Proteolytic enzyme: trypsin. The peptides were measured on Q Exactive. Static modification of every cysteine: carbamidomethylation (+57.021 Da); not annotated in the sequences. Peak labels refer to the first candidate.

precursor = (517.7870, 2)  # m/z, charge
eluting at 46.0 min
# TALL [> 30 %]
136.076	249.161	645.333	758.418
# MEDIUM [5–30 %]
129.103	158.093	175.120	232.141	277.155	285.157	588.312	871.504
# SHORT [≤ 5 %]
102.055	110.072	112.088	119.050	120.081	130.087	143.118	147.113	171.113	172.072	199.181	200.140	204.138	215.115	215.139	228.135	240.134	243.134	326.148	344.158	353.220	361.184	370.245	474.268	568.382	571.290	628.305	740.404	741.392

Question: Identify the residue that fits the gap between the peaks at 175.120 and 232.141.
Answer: The observed gap, 57.021, agrees with the residue mass of glycine (G), 57.021.

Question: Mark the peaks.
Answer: y1 +R 175.12; y2 +G 232.14; y3 +E 361.18; y4 +L 474.27; y5 +N 588.31; y6 +G 645.33; y7 +L 758.42; y8 +I 871.50; b2 +YI 277.16; y1-17 158.09; y2-17 215.12; y3-17 344.16; y5-17 571.29; y6-17 628.31; y7-18 740.40; y7-17 741.39; a2 249.16; internal-LG-28 143.12; internal-LG 171.11; internal-GN 172.07; internal-NL-28 200.14; internal-LE-28 215.14; internal-NL 228.14; internal-LE 243.13; internal-LGN 285.16; imm(E) 102.06; imm(R-17) 112.09; imm(Y) 136.08

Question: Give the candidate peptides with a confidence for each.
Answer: YILGNLEGR (0.98)

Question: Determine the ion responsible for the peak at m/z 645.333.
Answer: The peak at m/z 645.333 comes from y6, that is, the last 6 residues (GNLEGR), charge 1+.